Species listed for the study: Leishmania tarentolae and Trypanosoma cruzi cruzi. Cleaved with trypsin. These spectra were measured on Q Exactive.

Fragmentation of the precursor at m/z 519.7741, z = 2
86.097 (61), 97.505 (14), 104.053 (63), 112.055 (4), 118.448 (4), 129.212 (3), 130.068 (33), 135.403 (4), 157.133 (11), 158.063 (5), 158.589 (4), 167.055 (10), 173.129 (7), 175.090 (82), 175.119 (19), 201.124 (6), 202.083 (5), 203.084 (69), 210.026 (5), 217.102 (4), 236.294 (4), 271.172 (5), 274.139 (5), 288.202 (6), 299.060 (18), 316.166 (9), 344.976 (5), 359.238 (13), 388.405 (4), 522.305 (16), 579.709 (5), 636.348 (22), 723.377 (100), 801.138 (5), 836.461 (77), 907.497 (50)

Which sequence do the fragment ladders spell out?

Precursor m/z 519.7741, charge 2+, neutral mass 1037.534 Da.

y ions read from the C-terminal end; the starting point is water plus a proton (19.018):
y1 175.119: +156.101 = R
y2 288.202: +113.083 = L/I
y3 359.238: +71.036 = A
y4 522.305: +163.067 = Y
y5 636.348: +114.043 = N
y6 723.377: +87.029 = S
y7 836.461: +113.084 = L/I
y8 907.497: +71.036 = A
Gap from the last y ion to MH+: 131.04 = M

The b ions, taken from the N-terminus, build up from a proton (1.007):
b2 203.084: +202.077 = tentatively A + M, or D + S, or T + T, order unknown
b3 316.166: +113.082 = L/I

MALSNYALR, calculated mass 1037.533 Da, is the peptide that was matched. The ladders do not distinguish L from I.

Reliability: high, 99%
Peak assignments: 86.10 (Imm-L/I), 104.05 (Imm-M), 173.13 (internal-LS-CO), 175.09 (a2+), 175.12 (y1+), 201.12 (internal-LS), 202.08 (internal-SN), 203.08 (b2+), 288.20 (y2+), 316.17 (b3+), 359.24 (y3+), 522.31 (y4+), 636.35 (y5+), 723.38 (y6+), 836.46 (y7+), 907.50 (y8+)